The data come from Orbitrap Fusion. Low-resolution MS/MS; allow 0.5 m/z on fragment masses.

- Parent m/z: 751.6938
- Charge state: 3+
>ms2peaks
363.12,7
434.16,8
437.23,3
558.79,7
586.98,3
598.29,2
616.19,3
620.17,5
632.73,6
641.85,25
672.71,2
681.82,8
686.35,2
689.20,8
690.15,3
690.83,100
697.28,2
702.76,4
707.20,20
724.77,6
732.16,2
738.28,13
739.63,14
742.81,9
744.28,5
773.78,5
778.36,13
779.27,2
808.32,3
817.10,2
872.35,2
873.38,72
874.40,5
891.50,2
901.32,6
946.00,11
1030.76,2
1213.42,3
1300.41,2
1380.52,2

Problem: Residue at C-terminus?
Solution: Arginine [R].

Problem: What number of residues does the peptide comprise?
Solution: Length: 19 residues.

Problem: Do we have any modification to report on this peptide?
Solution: Reportable modification: yes; a TMT 6/10/11-plex tag on the N-terminus and phosphorylation on S8.

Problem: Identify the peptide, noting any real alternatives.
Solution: (+229.16)-ANNSQEPS(+79.97)PQLASSVASTR, firm

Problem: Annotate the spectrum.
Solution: 363.12: y3, 434.16: y4, 558.79: y11++, 598.29: b4-H2O, 616.19: b4, 620.17: y6, 632.73: b10-H3PO4++, 641.85: y13-H3PO4++, 681.82: b10++ or y13-H2O++, 690.83: y13++, 707.20: y7, 724.77: b12-H3PO4++, 738.28: b11++, 744.28: b5, 773.78: b12++, 778.36: y8, 779.27: y8 isotope, 808.32: b13-H2O++, 873.38: b6, 891.50: y9, 901.32: b15-H2O++, 946.00: b16++, 1380.52: y13

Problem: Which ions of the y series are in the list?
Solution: y3, y4, y6, y7, y8, y9, y11 and y13.

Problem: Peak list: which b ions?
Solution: b4, b5, b6, b11, b12 and b16.